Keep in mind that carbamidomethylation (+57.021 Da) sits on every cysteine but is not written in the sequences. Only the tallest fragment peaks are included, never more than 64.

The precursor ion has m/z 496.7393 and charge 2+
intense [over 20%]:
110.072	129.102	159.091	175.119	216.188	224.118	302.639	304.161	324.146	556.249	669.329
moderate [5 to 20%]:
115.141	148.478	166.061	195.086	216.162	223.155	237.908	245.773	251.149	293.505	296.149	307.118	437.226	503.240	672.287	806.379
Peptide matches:
1. WHIHDER - 99%
Mods: none | Chemical formula: C44H61N15O12 | Calculated mass: 991.4624 Da | Cleavages seen: 5 of 6 | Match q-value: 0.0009 | From protein: Aminomethyltransferase (LOC100824957, I1J202) | Location: 176-182 | Taxon: Brachypodium distachyon
Matched peaks: 175.119 -> y1 +R, 304.161 -> y2 +E, 556.249 -> y4 +HD, 669.329 -> y5 +I, 806.379 -> y6 +H, 324.146 -> b2 +WH, 437.226 -> b3 +I, 296.149 -> a2, 223.155 -> internal-HI-CO, 251.149 -> internal-HI, 110.072 -> Imm-H, 159.091 -> Imm-W

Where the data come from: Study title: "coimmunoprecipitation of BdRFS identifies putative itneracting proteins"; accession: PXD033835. The sample comes from Brachypodium distachyon. The protein sample was treated with trypsin for digestion. Recorded with HCD fragmentation (instrument: Q Exactive HF).